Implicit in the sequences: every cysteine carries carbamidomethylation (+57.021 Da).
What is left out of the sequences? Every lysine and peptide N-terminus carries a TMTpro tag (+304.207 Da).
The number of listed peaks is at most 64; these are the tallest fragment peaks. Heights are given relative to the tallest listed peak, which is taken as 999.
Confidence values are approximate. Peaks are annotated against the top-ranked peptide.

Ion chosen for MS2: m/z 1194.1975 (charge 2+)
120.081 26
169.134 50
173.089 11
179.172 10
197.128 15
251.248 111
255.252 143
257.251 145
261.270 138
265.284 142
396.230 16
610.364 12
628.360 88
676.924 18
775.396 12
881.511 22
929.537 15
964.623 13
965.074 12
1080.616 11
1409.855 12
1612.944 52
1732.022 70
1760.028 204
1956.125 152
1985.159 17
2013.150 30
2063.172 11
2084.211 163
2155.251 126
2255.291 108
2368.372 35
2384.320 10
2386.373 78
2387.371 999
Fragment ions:
mz,ion
628.360,y7
1612.944,b10
1760.028,b11
1956.125,b13
2013.150,b14
2084.211,b15
2155.251,b16
610.364,y7-18
1732.022,a11
1985.159,a14
2387.371,p
120.081,imm F
Call: KLDALTTGFGFPVGAATL, 80%
Precursor neutral mass: 2386.380 Da

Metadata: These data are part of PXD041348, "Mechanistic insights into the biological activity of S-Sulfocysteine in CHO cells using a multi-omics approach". Sample from Cricetulus griseus. Conditions of this sample: run type: fraction series; strain: CHO-K1 GS; material: cells; extract: tryptic peptides, high pH reversed-phase fraction; fraction: fraction 4. Enzymatic digestion was performed using trypsin. Recorded on timsTOF Pro.